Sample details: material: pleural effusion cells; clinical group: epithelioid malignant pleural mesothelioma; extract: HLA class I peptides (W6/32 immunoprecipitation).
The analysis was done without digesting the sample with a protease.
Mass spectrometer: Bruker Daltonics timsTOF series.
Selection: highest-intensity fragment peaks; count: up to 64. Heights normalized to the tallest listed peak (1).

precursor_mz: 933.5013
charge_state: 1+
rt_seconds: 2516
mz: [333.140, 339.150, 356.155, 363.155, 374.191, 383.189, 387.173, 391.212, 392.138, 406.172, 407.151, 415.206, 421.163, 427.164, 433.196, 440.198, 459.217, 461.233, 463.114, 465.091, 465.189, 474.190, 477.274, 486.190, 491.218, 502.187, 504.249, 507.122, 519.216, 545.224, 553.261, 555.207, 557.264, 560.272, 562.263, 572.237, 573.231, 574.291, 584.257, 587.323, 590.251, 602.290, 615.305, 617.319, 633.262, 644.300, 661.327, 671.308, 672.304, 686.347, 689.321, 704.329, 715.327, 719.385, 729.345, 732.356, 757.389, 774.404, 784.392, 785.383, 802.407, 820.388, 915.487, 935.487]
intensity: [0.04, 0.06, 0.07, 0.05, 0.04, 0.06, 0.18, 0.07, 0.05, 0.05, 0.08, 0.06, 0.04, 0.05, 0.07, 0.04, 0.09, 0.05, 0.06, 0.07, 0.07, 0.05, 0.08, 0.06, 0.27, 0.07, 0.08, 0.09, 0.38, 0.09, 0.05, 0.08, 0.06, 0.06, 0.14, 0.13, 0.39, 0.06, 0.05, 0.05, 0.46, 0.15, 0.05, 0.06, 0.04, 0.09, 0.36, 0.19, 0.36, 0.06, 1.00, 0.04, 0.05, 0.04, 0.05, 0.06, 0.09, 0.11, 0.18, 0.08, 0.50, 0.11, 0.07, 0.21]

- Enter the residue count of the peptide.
  It contains 9 residues.

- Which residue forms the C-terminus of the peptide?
  Leucine or isoleucine, i.e. L/I.

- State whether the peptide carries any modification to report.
  Modifications to report: none.

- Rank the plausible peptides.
  SPNGYAVLL (very high, 98%)

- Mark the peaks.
  356.155 (b(4)); 406.172 (int. NGYA); 491.218 (a(5)); 502.187 (b(5)-NH3); 519.216 (b(5)); 562.263 (a(6)); 572.237 (b(6)-H2O); 573.231 (b(6)-NH3); 590.251 (b(6)); 602.290 (int. PNGYAV); 661.327 (a(7)); 671.308 (b(7)-H2O); 672.304 (b(7)-NH3); 689.321 (b(7)); 774.404 (a(8)); 784.392 (b(8)-H2O); 785.383 (b(8)-NH3); 802.407 (b(8)); 915.487 (precursor-H2O)

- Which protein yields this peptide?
  Putative RNA-binding protein 15B (RBM15B, Q8NDT2), residues 787 to 795.